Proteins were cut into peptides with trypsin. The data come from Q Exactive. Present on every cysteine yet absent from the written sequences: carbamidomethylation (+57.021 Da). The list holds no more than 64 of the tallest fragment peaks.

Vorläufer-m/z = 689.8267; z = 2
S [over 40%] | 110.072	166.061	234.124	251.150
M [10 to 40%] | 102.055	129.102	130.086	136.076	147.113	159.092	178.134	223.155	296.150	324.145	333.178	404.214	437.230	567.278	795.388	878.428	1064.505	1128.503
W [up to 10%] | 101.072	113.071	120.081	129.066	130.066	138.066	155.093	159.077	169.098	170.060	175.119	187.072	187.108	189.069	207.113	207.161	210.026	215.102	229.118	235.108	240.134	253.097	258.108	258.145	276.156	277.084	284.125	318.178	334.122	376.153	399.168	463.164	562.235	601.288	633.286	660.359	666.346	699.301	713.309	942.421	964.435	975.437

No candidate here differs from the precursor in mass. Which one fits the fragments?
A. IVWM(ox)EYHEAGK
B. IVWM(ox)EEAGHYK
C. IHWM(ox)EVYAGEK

The answer is C, IHWM(ox)EVYAGEK.

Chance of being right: 0.99
What each peak is:
  101.072 internal AG-CO
  102.055 immonium E
  110.072 immonium H
  129.066 internal AG
  129.102 y1-H2O
  130.086 y1-NH3
  136.076 immonium Y
  147.113 y1
  159.077 internal GE-CO
  159.092 immonium W
  187.072 internal GE
  207.113 internal YA-CO
  223.155 a2
  229.118 internal EV
  235.108 internal YA
  251.150 b2
  258.108 internal AGE
  258.145 y2-H2O
  276.156 y2
  277.084 internal M(ox)E
  296.150 internal HW-CO
  324.145 internal HW
  333.178 y3
  334.122 internal WM(ox)
  376.153 internal M(ox)EV
  404.214 y4
  437.230 b3
  463.164 internal WM(ox)E
  562.235 internal WM(ox)EV
  567.278 y5
  601.288 y10-CH4SO++
  633.286 y10++
  666.346 y6
  713.309 b5
  795.388 y7
  878.428 y8-CH4SO
  942.421 y8
  975.437 b7
  1064.505 y9-CH4SO
  1128.503 y9